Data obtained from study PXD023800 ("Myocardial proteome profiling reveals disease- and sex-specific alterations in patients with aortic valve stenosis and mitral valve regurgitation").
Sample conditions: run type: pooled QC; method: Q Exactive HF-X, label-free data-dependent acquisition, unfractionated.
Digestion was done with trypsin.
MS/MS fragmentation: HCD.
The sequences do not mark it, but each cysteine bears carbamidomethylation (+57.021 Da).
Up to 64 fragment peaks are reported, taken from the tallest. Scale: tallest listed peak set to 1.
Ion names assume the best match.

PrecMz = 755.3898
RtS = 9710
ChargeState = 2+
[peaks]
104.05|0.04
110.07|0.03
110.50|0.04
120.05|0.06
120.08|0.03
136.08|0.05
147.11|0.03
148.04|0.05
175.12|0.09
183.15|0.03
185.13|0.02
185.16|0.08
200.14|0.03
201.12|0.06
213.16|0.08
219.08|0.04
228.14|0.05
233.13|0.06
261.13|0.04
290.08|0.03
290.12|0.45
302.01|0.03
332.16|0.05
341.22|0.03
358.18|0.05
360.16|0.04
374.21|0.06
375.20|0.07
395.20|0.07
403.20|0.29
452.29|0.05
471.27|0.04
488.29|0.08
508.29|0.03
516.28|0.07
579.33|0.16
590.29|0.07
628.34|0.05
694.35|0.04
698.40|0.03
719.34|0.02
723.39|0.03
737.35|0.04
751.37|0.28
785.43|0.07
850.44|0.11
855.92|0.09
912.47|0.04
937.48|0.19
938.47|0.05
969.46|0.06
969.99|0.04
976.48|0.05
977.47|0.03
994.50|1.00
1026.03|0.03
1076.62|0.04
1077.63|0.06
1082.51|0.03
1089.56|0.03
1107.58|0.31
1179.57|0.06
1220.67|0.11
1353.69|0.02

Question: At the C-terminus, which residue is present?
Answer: R = arginine.

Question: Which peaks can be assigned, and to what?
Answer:
immonium M 104.05
immonium Y 136.08
y1 175.12
internal AL 185.13
internal AM[Oxidation] 219.08
internal M[Oxidation]L-CO 233.13
internal M[Oxidation]L 261.13
b3 290.12
internal AM[Oxidation]L 332.16
internal M[Oxidation]LL 374.21
a4 375.20
y3 395.20
b4 403.20
b5-CH4SO 452.29
a5 488.29
y4 508.29
b5 516.28
y5 579.33
y6 694.35
p-CH4SO++ 723.39
y7 751.37
y8 850.44
y9 937.48
y10-H2O 976.48
y10-NH3 977.47
y10 994.50
y11-H2O 1089.56
y11 1107.58
y12 1220.67

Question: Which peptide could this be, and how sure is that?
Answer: AAM[Oxidation]LLGSVGDALGYR (confident, 99%)

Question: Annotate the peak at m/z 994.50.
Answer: m/z 994.50 corresponds to y10, i.e. the last 10 residues (GSVGDALGYR), charge 1+.

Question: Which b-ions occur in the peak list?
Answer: b3, b4 and b5.

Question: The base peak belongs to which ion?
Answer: You are looking at y10 at m/z 994.50, which corresponds to the last 10 residues (GSVGDALGYR), charge 1+.

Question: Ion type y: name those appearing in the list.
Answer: y1, y3, y4, y5, y6, y7, y8, y9, y10, y11 and y12.